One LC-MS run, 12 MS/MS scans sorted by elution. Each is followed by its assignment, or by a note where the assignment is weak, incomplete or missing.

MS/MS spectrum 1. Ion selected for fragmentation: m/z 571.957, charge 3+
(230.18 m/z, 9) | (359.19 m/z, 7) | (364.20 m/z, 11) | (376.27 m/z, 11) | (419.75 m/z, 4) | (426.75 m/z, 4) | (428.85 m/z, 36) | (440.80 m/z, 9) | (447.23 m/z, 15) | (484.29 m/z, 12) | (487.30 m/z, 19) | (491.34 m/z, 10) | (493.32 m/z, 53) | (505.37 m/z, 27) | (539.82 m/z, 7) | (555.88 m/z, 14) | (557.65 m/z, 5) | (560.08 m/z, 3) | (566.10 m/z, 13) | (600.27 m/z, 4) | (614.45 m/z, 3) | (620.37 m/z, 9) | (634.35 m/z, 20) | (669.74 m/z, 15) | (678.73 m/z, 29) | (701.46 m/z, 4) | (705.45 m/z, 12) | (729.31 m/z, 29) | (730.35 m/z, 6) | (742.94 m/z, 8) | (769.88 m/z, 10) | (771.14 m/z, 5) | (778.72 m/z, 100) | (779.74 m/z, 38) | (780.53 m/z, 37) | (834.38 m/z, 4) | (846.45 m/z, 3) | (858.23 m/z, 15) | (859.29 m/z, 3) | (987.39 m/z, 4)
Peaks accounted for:
y1 376.27
y2 447.23
y4 705.45
y5^2 428.85
y6^2 493.32
y7^2 557.65
y8^2 614.45
y9^2 678.73
b2 487.30
b3 600.27
b4 729.31
b5 858.23
b6^2 505.37
b8^2 634.35
y5-H2O^2 419.75
y6-H2O^2 484.29
a4 701.46
parent-H2O^3 566.10
b4 M+1 730.35
b5 M+1 859.29
Proposed peptide: [TMT6plex]-EQLEEEEEAK[TMT6plex] plus a sodium ion in place of a proton (+21.982 Da), site not determined
How sure: 90%
Lower-ranked matches: none

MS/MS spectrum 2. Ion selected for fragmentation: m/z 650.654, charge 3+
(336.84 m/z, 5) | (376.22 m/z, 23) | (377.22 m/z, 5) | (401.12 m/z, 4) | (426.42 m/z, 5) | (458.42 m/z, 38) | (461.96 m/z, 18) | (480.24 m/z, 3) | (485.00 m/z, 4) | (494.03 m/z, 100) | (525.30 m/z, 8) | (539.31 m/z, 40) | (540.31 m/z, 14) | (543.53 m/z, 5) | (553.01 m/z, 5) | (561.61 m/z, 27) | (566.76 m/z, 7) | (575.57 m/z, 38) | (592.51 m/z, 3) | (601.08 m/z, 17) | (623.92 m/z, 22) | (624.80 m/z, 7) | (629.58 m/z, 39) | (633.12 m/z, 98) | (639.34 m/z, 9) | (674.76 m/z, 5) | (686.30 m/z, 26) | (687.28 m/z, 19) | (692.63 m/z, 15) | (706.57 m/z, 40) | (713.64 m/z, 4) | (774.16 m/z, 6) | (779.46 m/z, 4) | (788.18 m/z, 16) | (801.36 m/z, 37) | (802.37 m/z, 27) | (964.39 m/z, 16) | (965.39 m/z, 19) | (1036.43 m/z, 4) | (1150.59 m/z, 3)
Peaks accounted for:
y1 376.22
y2 539.31
y3 686.30
y5 964.39
b3 525.30
b4^2 336.84
b6^2 458.42
b7^2 494.03
b9^2 633.12
b10^2 706.57
b11^2 788.18
b9-H2O^2 623.92
y7^2 or b8^2 575.57
y4 or b5 801.36
y1 M+1 377.22
y2 M+1 540.31
Proposed peptide: [TMT6plex]-GTHM[Oxidation]ENAYDFYK[TMT6plex]
How sure: 99%
Lower-ranked matches: none
Order taken from the database: G1-H3, E5-N6, Y8-D9

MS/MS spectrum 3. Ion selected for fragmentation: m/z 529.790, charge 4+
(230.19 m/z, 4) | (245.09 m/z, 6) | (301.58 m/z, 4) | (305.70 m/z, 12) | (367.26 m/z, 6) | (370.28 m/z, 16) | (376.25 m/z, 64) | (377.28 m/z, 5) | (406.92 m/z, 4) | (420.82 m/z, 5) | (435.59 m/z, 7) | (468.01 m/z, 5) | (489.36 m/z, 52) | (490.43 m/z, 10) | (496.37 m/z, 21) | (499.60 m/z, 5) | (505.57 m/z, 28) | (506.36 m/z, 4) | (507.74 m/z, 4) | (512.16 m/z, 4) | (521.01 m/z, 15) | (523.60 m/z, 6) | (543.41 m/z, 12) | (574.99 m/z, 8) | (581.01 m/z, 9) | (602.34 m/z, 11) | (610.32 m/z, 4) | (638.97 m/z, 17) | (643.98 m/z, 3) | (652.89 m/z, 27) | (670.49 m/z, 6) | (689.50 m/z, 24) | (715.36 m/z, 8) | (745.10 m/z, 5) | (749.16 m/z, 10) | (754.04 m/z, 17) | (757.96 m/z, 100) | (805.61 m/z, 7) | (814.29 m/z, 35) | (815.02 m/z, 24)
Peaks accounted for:
y1 376.25
y2 489.36
y2^2 245.09
y3 602.34
y4 715.36
y5^2 406.92
y10^2 638.97
y11^2 689.50
y12^2 754.04
b1 367.26
b3^2 305.70
b4^2 370.28
b5^2 420.82
b8^2 574.99
b10^2 652.89
b12^2 757.96
b13^2 814.29
y1 M+1 377.28
y2 M+1 490.43
Proposed peptide: [TMT6plex]-HNEETGDNVGPLIIK[TMT6plex] with a sodium ion in place of a proton (+21.982 Da) (unlocalised)
How sure: 90%
Lower-ranked matches: none

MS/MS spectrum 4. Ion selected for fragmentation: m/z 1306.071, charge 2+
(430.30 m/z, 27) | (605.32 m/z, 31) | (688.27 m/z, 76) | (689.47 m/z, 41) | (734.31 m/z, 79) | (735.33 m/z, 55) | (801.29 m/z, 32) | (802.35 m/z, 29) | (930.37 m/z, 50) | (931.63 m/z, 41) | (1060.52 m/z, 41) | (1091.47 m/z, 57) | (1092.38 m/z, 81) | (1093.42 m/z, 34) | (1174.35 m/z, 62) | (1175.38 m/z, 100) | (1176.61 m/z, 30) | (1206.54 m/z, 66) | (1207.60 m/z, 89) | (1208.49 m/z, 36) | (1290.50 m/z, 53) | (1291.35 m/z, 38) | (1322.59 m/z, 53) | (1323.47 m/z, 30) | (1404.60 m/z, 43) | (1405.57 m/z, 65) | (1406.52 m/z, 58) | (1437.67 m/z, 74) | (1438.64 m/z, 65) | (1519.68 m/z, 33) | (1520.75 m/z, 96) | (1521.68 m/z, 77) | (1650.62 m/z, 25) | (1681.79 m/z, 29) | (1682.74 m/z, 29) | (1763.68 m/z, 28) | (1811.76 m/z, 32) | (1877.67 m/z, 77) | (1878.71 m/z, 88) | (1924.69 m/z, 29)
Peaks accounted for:
y5 605.32
y6 734.31
y9 1091.47
y10 1206.54
b2 430.30
b4 688.27
b5 801.29
b6 930.37
b8 1174.35
b10 1404.60
b11 1519.68
Proposed peptide: [TMT6plex]-AEEELEEDDDDELDETLSER at M+1
How sure: 90%
Lower-ranked matches: none
Order taken from the database: A1-E2, E7-D8, E12-D14, T16-R20

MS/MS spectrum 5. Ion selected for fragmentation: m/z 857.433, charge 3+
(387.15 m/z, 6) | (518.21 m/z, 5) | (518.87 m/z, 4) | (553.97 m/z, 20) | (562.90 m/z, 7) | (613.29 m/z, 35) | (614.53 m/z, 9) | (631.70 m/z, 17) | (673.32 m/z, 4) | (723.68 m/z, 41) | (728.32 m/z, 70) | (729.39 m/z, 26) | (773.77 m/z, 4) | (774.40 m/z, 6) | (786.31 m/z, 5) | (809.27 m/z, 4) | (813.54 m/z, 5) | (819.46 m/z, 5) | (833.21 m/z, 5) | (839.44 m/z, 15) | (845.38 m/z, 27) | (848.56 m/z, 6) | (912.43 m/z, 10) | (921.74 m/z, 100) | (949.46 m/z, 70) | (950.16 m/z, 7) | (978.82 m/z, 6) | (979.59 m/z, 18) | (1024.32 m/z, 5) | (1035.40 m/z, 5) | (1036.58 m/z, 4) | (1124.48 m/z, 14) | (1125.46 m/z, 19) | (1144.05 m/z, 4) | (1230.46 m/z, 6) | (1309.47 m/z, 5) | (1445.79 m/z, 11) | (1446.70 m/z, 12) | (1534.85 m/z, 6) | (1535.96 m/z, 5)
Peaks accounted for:
y3 387.15
y5 613.29
y7 809.27
y9 1035.40
y9^2 518.21
y11^2 631.70
y13 1445.79
y13^2 723.68
y14^2 773.77
y17^2 921.74
b4 728.32
b8 1124.48
b12 1534.85
y17-H2O^2 912.43
b4 M+1 729.39
y13 M+1 1446.70
b12 M+1 1535.96
Proposed peptide: [TMT6plex]-SPWQPPTTPSPEPEPVPEPDR at M+1
How sure: 90%
Lower-ranked matches: none
Order taken from the database: S1-Q4, P5-T7, P9-S10, P11-E12, P13-E14, P15-V16, P17-E18, P19-R21

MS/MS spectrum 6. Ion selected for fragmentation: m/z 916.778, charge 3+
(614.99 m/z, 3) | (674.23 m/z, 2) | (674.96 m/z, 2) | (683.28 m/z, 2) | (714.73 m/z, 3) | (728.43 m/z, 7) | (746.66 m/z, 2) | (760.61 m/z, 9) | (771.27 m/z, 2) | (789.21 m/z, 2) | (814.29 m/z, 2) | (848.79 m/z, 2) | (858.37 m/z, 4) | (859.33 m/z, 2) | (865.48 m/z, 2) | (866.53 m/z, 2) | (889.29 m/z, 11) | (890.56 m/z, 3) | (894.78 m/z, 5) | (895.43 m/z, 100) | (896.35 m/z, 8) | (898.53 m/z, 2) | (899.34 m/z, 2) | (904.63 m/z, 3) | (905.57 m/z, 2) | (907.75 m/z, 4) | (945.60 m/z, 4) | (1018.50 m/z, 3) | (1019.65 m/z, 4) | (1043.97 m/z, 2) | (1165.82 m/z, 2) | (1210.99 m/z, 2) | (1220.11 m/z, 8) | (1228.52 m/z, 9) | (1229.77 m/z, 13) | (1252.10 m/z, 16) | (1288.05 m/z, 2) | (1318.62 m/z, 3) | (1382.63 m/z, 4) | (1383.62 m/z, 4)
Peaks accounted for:
y8 858.37
y9 1018.50
y11 1228.52
y11^2 614.99
b12 1382.63
b13^2 760.61
b15^2 865.48
b16^2 945.60
b20^2 1165.82
y17-H2O^2 or y17-NH3^2 889.29
y8 M+1 859.33
Proposed peptide: [TMT6plex]-M[Oxidation]EAAGFTVSGADHPIC[Carbamidomethyl]PVMLGDAR at M+1
How sure: 85%
Lower-ranked matches: none
Order taken from the database: M1-D12, P14-I15, P17-L20, G21-R24

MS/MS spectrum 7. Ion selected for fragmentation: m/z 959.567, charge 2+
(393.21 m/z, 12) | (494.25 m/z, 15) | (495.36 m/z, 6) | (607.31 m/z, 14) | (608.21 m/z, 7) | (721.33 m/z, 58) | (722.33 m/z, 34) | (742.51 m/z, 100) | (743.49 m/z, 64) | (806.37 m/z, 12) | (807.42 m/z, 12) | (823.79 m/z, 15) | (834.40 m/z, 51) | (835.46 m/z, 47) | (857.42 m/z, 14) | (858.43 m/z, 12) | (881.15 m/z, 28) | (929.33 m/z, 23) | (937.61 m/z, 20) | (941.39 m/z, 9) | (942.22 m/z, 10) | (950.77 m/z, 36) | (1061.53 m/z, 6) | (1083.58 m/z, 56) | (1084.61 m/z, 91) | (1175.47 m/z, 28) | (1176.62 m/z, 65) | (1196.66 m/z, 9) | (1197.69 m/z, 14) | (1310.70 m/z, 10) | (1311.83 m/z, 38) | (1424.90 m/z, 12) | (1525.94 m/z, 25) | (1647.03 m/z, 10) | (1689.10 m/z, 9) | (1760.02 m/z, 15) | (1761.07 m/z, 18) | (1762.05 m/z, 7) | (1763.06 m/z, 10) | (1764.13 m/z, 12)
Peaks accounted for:
y4 742.51
y5 857.42
y7 1083.58
y8 1196.66
y9 1311.83
y10 1424.90
y11 1525.94
b1 393.21
b2 494.25
b3 607.31
b7 1061.53
b8 1176.62
b10 1647.03
parent-H2O^2 950.77
b2 M+1 495.36
b3 M+1 608.21
Proposed peptide: [TMT6plex]-YTIN[Deamidated]IPEDLK[TMT6plex]PR
How sure: 55%
Lower-ranked matches: [TMT6plex]-YTINIPEDLK[TMT6plex]PR at M+1, probability 30%
A deamidated peptide is hard to tell from a heavier isotope of the unmodified one.

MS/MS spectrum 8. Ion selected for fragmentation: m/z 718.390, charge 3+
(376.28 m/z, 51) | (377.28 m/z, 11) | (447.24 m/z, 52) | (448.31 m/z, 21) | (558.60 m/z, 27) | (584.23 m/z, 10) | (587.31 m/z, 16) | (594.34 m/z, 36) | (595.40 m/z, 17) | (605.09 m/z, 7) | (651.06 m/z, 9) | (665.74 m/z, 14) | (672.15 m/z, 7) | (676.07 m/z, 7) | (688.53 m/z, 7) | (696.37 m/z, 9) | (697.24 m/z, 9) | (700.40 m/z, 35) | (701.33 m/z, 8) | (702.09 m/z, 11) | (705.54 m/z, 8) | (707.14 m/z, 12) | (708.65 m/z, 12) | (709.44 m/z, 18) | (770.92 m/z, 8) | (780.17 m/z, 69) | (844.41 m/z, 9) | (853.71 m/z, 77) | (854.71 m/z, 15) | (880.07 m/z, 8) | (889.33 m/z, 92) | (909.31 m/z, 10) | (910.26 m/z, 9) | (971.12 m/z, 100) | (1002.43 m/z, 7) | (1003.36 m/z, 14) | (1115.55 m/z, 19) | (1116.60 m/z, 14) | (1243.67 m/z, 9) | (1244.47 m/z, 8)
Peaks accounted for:
y1 376.28
y2 447.24
y3 594.34
y6 909.31
b3 584.23
b7 1002.43
b8 1115.55
b8^2 558.60
b9 1243.67
b10^2 651.06
b12^2 780.17
b13^2 853.71
b14^2 889.33
b12-H2O^2 770.92
b13-H2O^2 844.41
b14-H2O^2 880.07
y1 M+1 377.28
y2 M+1 448.31
y3 M+1 595.40
b8 M+1 1116.60
b9 M+1 1244.47
Proposed peptide: [TMT6plex]-QLLDTSDIQGEEFAK[TMT6plex] at M+1
How sure: 98%
Lower-ranked matches: none
Order taken from the database: Q1-L3, D4-D7

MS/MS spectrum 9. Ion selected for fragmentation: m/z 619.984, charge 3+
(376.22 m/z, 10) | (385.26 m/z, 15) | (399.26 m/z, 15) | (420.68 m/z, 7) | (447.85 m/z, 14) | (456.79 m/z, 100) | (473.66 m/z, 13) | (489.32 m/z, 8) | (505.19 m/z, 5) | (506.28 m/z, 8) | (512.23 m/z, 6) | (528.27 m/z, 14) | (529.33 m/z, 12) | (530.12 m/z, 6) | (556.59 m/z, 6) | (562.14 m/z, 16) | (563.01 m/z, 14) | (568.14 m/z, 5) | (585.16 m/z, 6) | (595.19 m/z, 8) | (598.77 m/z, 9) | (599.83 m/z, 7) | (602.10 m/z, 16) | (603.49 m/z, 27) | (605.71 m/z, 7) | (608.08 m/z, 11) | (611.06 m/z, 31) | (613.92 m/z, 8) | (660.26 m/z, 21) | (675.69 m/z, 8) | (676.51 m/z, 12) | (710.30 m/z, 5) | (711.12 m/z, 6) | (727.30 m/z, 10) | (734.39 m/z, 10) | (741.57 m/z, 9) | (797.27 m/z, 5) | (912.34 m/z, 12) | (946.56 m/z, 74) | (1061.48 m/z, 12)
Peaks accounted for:
y4 506.28
y6 734.39
y8 946.56
y8^2 473.66
y9 1061.48
b3 603.49
b4 660.26
b5 797.27
b5^2 399.26
b6 912.34
b6^2 456.79
b7^2 505.19
y4-NH3 489.32
b3-H2O 585.16
b9-H2O^2 611.06
parent-H2O^3 613.92
Proposed peptide: [TMT6plex]-MLEGHDPDDLAFLR
How sure: 99%
Lower-ranked matches: none
Order taken from the database: M1-E3, D9-L10, A11-R14

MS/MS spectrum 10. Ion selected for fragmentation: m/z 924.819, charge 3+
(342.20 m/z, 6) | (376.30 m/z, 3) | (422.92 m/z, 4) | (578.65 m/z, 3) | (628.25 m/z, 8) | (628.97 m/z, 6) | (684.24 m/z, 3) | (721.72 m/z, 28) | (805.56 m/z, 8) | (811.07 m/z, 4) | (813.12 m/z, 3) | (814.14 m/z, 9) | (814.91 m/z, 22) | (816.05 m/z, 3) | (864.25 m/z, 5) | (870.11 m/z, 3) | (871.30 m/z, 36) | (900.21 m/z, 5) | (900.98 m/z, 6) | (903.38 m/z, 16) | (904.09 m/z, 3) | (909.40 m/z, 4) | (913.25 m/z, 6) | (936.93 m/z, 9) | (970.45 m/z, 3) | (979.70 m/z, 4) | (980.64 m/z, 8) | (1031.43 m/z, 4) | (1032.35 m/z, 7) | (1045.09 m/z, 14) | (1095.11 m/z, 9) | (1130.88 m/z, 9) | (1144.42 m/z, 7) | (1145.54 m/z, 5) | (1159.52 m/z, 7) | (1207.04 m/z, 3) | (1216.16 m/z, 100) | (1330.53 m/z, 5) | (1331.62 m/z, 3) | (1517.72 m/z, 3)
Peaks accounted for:
y2 342.20
y6 684.24
y7 813.12
y8 900.21
y9 1031.43
y10 1144.42
y12 1330.53
b4^2 422.92
b8^2 628.25
b10^2 721.72
b12^2 814.91
b13^2 871.30
b14^2 936.93
b16^2 1045.09
b18^2 1130.88
b20^2 1216.16
b12-H2O^2 805.56
y10 M+1 1145.54
y12 M+1 1331.62
Proposed peptide: [TMT6plex]-LSGK[TMT6plex]PTNVSVSVIMSEGDGIC[Carbamidomethyl]Y at M+1
How sure: 60%
Lower-ranked matches: [TMT6plex]-LSGK[TMT6plex]PTN[Deamidated]VSVSVIMSEGDGIC[Carbamidomethyl]Y, probability 35%
A deamidated peptide is hard to tell from a heavier isotope of the unmodified one.

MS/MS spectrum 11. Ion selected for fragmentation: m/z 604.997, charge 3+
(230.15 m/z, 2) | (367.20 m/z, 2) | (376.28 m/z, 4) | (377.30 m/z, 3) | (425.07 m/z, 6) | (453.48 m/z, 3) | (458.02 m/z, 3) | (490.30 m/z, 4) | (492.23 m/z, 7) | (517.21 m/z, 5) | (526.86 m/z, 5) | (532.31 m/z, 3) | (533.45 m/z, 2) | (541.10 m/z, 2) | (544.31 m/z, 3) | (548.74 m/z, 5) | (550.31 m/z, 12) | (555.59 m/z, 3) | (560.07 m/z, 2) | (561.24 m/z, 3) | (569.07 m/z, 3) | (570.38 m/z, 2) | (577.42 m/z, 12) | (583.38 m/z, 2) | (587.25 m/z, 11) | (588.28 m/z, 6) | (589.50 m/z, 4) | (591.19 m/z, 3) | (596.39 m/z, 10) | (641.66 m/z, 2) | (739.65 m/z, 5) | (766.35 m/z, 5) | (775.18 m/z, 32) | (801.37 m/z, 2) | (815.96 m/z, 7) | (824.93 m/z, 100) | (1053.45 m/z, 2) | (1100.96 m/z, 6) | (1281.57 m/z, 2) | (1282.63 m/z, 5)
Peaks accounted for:
y5 532.31
b2 492.23
b7^2 526.86
b8^2 577.42
b9 1281.57
b11^2 739.65
b12^2 775.18
b13^2 824.93
Proposed peptide: [TMT6plex]-YVNLEGFTQPVAVF
How sure: 60%
Lower-ranked matches: none

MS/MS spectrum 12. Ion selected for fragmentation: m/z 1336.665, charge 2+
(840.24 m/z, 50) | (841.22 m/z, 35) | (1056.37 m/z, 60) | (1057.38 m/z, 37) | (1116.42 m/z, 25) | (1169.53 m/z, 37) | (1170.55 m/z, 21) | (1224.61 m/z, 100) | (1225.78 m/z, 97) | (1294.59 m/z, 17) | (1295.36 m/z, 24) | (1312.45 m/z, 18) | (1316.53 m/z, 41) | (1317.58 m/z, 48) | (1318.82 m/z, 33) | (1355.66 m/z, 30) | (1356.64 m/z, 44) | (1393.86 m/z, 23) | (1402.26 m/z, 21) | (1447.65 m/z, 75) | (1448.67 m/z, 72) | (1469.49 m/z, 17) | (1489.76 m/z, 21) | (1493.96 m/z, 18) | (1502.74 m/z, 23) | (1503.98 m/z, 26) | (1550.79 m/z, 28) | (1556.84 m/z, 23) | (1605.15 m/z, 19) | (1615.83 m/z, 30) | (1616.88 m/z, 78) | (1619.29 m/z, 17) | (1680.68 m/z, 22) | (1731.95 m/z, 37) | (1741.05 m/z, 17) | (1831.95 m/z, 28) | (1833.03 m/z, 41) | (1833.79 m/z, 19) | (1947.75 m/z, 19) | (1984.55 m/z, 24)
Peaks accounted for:
y8 1224.61
y9 1355.66
y10 1502.74
y11 1615.83
y13 1831.95
b5 840.24
b7 1056.37
b8 1169.53
b9 1316.53
b10 1447.65
b7 M+1 1057.38
b8 M+1 1170.55
y8 M+1 1225.78
b10 M+1 1448.67
Proposed peptide: [TMT6plex]-MSNYDTDLFMPYFEAIQK[TMT6plex] at M+1
How sure: 90%
Lower-ranked matches: none
Order taken from the database: M1-D5, T6-D7, P11-K18

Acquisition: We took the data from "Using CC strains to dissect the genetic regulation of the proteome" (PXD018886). This one is from Mus musculus. Conditions of this sample: material: liver; strain: Collaborative Cross inbred strains (mixed); mixed: 10 Collaborative Cross mice of both sexes plus pooled reference channel. Enzymatic digestion was performed using trypsin. Measured on Orbitrap Fusion Lumos (CID). MS2 resolution: low (0.5 m/z tolerance).